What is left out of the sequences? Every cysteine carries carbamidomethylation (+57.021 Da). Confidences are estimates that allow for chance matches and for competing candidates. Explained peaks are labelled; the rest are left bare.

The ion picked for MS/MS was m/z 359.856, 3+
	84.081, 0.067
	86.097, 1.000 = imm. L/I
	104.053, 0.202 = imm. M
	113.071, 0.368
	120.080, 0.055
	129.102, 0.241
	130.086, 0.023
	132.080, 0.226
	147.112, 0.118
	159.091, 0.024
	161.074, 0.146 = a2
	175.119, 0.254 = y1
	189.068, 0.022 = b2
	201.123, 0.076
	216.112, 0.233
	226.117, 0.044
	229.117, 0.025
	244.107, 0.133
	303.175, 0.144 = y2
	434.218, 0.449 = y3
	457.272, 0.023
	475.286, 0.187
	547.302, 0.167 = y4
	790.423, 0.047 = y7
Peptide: GMVGSVLMQR
Assignment confidence: very high
Modifications: none; Formula: C44H80N14O13S2; Calculated mass: 1076.5471 Da; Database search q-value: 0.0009; Protein's organism: Pseudomonas putida; Stretches of unproven order: G1-M2, G4-V6

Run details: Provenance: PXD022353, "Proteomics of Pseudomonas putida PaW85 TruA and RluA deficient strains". Origin (species): Pseudomonas putida KT2440. The sample: strain: PaW85 (KT2440 isogenic); material: whole cells; genotype: wild type; medium: M9 glucose + casamino acids; time: mid-log phase. The digest was prepared with trypsin. Note that the instrument was LTQ Orbitrap XL.